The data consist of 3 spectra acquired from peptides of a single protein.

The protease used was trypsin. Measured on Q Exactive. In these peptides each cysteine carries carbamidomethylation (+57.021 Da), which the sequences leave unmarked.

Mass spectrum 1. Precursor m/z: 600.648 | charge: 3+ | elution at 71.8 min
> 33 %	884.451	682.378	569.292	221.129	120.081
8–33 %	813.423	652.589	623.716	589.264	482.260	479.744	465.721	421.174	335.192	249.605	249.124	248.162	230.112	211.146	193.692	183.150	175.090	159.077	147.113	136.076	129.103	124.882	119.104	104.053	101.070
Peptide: TFTGAEPIVAMLSFSTK (prob. 99%)
What each peak is:
- immonium M, 104.05
- immonium F, 120.08
- y1-H2O, 129.10
- y1, 147.11
- TG internal, 159.08
- PI-CO internal, 183.15
- PI internal, 211.15
- a2, 221.13
- TGA internal, 230.11
- y2, 248.16
- b2, 249.12
- y3, 335.19
- y4, 482.26
- y5, 569.29
- b6-H2O, 589.26
- y6, 682.38
- y7, 813.42
- y8, 884.45

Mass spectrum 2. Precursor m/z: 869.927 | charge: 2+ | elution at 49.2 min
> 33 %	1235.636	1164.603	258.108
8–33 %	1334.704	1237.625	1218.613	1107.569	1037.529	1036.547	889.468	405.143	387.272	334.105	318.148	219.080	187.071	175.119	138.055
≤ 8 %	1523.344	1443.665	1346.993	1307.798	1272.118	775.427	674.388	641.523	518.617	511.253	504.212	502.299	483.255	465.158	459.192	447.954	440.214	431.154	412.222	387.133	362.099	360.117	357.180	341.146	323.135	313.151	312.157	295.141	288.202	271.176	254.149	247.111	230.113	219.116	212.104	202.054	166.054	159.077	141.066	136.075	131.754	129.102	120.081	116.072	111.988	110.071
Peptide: ADAM[Oxidation]VAGAFNTTADVLR (prob. 99%)
What each peak is:
- immonium F, 120.08
- a2, 159.08
- y1, 175.12
- b2, 187.07
- AM[Oxidation] internal, 219.08
- M[Oxidation]V-CO internal, 219.12
- a3, 230.11
- M[Oxidation]V internal, 247.11
- b3, 258.11
- y2-NH3, 271.18
- y2, 288.20
- AM[Oxidation]V internal, 318.15
- DAM[Oxidation] internal, 334.11
- b4-CH4SO, 341.15
- b4-H2O, 387.13
- y3, 387.27
- b4, 405.14
- b5-CH4SO, 440.21
- y4, 502.30
- b5, 504.21
- b6-CH4SO, 511.25
- y6, 674.39
- y7, 775.43
- y8, 889.47
- y9, 1036.55
- y10, 1107.57
- y11, 1164.60
- y12-NH3, 1218.61
- y12, 1235.64
- y13, 1334.70

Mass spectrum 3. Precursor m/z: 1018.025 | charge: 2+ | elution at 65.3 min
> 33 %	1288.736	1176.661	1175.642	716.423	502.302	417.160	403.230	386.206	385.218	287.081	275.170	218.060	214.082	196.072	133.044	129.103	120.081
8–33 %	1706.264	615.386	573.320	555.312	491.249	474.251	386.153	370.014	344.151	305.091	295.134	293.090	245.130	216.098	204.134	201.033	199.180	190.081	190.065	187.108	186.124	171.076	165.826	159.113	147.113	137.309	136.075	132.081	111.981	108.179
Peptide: GCSVDDIITTSAVTLVQAGK (prob. 99%)
What each peak is:
- y1-H2O, 129.10
- immonium C(cam), 133.04
- y1, 147.11
- y2-H2O, 186.12
- y2-NH3, 187.11
- a2, 190.07
- y2, 204.13
- b2, 218.06
- y3, 275.17
- b3-H2O, 287.08
- b3, 305.09
- y4-H2O, 385.22
- b4-H2O, 386.15
- y4-NH3, 386.21
- y4, 403.23
- SVDD internal, 417.16
- y5, 502.30
- y6, 615.39
- y7, 716.42
- y12, 1175.64
- y13, 1288.74

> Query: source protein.
Phosphate acetyltransferase (pta, S6A3H8, Treponema pedis).

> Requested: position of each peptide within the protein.
ADAMVAGAFNTTADVLR (119-135), TFTGAEPIVAMLSFSTK (198-214), GCSVDDIITTSAVTLVQAGK (315-334).

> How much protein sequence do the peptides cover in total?
Sequence coverage: 54/335 residues, 16%.